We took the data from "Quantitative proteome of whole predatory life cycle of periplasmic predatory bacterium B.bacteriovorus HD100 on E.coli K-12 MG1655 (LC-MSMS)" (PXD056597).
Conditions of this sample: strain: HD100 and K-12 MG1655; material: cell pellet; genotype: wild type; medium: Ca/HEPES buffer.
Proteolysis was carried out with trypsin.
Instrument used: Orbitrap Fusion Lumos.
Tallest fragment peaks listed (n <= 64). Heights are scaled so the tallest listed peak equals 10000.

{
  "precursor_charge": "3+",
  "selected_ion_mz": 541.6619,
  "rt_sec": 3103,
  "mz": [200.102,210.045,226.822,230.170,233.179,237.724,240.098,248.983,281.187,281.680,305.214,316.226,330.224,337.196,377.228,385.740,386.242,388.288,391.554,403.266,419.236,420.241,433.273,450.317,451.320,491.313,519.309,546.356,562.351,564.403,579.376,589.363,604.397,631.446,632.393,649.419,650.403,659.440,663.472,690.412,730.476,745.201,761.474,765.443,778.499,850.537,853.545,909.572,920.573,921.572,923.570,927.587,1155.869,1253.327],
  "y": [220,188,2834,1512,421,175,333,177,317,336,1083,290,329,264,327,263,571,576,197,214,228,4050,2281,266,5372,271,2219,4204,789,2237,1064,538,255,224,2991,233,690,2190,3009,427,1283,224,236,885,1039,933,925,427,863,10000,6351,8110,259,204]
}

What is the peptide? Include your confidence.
{"[+304.2071]-QLIAQGEQK[+304.2071]": "99%"}

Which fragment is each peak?
281.680 -> y2-NH3^2; 305.214 -> intact tag; 433.273 -> b1; 451.320 -> y1; 546.356 -> b2; 562.351 -> y2-NH3; 579.376 -> y2; 631.446 -> a3; 659.440 -> b3; 690.412 -> y3-H2O; 730.476 -> b4; 765.443 -> y4

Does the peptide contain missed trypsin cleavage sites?
There are none.

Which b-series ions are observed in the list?
b1, b2, b3 and b4.

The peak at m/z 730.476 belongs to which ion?
The peak at m/z 730.476 belongs to b4, i.e. the first 4 residues (QLIA), charge 1+.

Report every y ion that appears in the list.
y1, y2 and y4.